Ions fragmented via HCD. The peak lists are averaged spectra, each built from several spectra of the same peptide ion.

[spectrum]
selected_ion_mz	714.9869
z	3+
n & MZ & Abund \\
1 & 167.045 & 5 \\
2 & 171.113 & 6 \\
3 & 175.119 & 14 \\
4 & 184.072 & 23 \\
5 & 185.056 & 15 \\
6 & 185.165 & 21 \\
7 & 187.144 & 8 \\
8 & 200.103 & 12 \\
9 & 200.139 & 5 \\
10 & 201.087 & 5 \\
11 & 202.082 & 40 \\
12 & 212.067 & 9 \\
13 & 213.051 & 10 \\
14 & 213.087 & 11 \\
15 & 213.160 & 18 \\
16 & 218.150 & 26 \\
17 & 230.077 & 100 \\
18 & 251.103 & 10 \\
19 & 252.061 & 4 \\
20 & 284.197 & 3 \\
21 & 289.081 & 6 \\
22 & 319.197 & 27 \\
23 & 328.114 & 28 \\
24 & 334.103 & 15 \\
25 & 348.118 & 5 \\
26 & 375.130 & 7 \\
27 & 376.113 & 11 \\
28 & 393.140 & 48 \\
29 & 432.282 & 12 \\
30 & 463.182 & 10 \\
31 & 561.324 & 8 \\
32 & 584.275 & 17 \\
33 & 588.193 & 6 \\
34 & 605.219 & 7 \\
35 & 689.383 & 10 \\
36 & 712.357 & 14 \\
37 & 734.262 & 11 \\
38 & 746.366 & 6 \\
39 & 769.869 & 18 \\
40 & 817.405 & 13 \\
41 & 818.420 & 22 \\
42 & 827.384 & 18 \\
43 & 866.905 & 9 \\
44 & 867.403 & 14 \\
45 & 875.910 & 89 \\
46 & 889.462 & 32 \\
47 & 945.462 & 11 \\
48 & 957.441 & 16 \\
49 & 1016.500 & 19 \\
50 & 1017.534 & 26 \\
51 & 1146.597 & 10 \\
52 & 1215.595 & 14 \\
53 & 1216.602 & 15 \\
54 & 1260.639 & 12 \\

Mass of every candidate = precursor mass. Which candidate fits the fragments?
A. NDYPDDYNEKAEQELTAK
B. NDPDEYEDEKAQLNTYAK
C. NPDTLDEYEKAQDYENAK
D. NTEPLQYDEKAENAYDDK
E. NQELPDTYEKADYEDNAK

A - NDYPDDYNEKAEQELTAK. b and y ions matched in the spectrum: 17 for A, 4 for B, 2 for C, 1 for D and 2 for E.

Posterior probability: 99%
Annotated peaks: y2-H2O = 200.139; internal-AE = 201.087; a2 = 202.082; b2-H2O = 212.067; b2-NH3 = 213.051; internal-PD = 213.087; y2 = 218.150; b2 = 230.077; y3 = 319.197; internal-PDD = 328.114; b3-H2O = 375.130; b3-NH3 = 376.113; b3 = 393.140; y4 = 432.282; y5 = 561.324; y15+++ = 584.275; b5-NH3 = 588.193; b5 = 605.219; y6 = 689.383; y12++ = 712.357; internal-PDDYNE = 734.262; y13++ = 769.869; y7 = 818.420; y14++ = 827.384; y15-H2O++ = 866.905; y15-NH3++ = 867.403; y15++ = 875.910; y8 = 889.462; y16++ = 957.441; y10 = 1146.597; y11 = 1260.639